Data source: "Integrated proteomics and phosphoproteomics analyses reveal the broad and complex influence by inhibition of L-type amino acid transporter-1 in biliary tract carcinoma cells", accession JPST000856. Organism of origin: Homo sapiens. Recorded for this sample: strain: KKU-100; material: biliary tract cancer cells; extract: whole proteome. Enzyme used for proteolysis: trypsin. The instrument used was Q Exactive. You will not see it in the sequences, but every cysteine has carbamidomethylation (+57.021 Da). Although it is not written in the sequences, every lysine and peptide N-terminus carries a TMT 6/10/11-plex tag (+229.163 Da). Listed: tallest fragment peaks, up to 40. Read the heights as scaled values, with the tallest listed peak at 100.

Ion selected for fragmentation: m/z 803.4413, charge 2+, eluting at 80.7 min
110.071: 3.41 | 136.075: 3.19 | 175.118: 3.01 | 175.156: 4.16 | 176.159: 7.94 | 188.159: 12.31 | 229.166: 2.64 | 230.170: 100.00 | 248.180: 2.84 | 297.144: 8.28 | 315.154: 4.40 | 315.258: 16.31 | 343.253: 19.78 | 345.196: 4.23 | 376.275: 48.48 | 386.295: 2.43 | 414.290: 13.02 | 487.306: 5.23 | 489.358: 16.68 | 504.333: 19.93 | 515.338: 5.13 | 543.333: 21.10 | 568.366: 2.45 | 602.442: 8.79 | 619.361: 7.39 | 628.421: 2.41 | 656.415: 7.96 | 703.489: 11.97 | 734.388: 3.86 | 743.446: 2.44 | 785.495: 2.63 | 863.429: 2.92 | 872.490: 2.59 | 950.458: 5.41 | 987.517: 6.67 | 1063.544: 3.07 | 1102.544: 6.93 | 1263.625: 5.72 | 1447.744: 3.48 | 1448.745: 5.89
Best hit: IAELSEDDQK
Probability: 0.99
Mods: only the fixed ones
Formula: C63[13C]8H118N14[15N]2O25
Precursor error: +1.1 ppm
Bond coverage: 9 of 9
From protein: GTP-binding protein 4 (GTPBP4, Q9BZE4)
Residues: 296-305
Organism: Homo sapiens
Measured neutral mass: 1604.868 Da
Order not fixed by the main ion series: none
Identified fragments: 230.17 tag ion; 315.26 a1; 343.25 b1; 376.28 y1; 386.30 a2; 414.29 b2; 487.31 y2-NH3; 504.33 y2; 515.34 a3; 543.33 b3; 619.36 y3; 628.42 a4; 656.42 b4; 734.39 y4; 743.45 b5; 863.43 y5; 872.49 b6; 950.46 y6; 987.52 b7; 1063.54 y7; 1102.54 b8; 1263.63 y9